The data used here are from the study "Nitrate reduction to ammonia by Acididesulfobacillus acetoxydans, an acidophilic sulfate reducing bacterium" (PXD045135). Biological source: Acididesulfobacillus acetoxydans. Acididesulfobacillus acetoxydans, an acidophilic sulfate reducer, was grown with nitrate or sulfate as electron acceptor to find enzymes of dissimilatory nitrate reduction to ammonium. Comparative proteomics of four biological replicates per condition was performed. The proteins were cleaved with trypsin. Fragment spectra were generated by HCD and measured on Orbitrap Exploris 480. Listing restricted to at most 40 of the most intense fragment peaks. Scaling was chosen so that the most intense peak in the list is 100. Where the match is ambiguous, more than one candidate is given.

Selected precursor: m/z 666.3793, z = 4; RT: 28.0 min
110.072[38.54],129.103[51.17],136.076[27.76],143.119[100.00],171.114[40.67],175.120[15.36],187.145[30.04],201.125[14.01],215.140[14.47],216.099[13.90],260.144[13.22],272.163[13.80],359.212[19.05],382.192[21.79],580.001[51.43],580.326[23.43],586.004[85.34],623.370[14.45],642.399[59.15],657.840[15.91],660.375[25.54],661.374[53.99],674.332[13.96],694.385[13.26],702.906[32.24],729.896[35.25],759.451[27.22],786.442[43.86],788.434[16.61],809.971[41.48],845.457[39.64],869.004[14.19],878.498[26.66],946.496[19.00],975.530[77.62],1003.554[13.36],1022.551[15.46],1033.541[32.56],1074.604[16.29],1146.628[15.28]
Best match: AVTLPLEHVDKITVLSTGGANTGLQK
Confidence: strong, 90%
Modified residues: none
Theoretical neutral mass: 2661.4701 Da
Mass error: +6.7 ppm
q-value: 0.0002
From protein: Flotillin, C-terminal domain protein (DEACI_0823, A0A8S0WWC2)
Location: 424-449
Order not shown by the fragments: A1-V2, L4-V14, G19-A20, N21-K26
Explained peaks: a2 (143.119), y1-H2O (129.103), b2 (171.114), y9 (845.457), immonium H (110.072), y11 (1033.541), y6 (660.375), y10 (946.496), y8 (788.434), y12 (1146.628), TGG internal (216.099), b3 (272.163)